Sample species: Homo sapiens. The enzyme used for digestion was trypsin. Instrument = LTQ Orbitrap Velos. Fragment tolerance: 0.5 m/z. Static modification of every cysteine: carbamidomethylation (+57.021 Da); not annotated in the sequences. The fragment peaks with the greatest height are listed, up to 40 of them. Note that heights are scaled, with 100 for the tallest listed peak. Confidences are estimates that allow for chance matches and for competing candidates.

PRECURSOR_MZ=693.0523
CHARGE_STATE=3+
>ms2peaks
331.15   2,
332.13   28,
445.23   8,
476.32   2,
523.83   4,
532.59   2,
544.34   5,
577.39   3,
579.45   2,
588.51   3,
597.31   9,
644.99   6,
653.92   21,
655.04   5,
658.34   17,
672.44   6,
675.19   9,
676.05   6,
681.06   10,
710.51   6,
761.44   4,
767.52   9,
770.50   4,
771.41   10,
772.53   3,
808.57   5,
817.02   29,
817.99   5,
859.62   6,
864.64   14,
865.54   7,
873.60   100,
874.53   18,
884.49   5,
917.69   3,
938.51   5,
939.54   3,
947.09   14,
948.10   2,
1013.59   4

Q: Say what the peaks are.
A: 332.13 y2, 445.23 y3, 544.34 y4, 597.31 b11++, 653.92 b12++, 658.34 y5, 710.51 b13++, 767.52 b14++, 771.41 y6, 772.53 y6 iso1, 817.02 b15++, 864.64 b16-H2O++, 873.60 b16++, 884.49 y7, 947.09 b17++, 1013.59 y8

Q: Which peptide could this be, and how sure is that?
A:
1. AQHQQALSSLELLNVLFR[+10.0083] | 0.99

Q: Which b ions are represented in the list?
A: b11, b12, b13, b14, b15, b16 and b17.